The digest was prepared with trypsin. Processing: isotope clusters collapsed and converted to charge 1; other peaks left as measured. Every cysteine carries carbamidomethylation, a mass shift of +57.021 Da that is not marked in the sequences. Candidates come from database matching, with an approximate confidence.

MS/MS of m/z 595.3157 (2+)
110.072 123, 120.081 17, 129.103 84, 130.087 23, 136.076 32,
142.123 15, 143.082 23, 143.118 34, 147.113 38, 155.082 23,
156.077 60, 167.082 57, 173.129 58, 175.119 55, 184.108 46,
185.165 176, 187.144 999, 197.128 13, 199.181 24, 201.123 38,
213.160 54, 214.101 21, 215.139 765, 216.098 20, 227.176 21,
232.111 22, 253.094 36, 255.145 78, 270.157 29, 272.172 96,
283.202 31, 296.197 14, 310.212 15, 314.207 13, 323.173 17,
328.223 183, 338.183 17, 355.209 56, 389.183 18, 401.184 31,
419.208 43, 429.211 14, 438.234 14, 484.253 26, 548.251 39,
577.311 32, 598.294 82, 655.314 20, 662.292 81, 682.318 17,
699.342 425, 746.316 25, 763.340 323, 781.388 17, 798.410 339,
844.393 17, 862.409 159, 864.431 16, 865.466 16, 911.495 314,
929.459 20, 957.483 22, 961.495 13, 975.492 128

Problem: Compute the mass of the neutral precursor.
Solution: 1188.617 Da [(m/z − 1.00728) × 2].

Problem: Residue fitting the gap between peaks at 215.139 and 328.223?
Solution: Between the peaks lies a gap of 113.084, matching leucine or isoleucine (L/I), for which the residue mass is 113.084.

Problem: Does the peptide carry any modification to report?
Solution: Yes, the peptide bears oxidation on M8.

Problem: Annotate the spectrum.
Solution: 173.129 -> internal VT-CO; 175.119 -> y1; 185.165 -> internal LV-CO; 187.144 -> a2; 197.128 -> b2-H2O; 199.181 -> internal LL-CO; 201.123 -> internal VT; 213.160 -> internal LV; 215.139 -> b2; 216.098 -> internal TN; 227.176 -> internal LL; 255.145 -> y2-NH3; 272.172 -> y2; 296.197 -> internal LVT-H2O; 310.212 -> b3-H2O; 314.207 -> internal LVT; 328.223 -> b3; 355.209 -> y3-CH4SO; 419.208 -> y3; 484.253 -> y4-CH4SO; 548.251 -> y4; 598.294 -> y5-CH4SO; 662.292 -> y5; 699.342 -> y6-CH4SO; 746.316 -> y6-NH3; 763.340 -> y6; 798.410 -> y7-CH4SO; 844.393 -> y7-H2O; 862.409 -> y7; 911.495 -> y8-CH4SO; 957.483 -> y8-H2O; 975.492 -> y8

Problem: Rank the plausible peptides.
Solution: TLLVTNEM(ox)PR
Confidence: 0.99

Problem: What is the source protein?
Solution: Malonate--CoA ligase ACSF3, mitochondrial (LOC118277378, A0A9R0DG07, Spodoptera frugiperda), residues 604 to 613.

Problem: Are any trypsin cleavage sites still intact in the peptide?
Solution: Zero.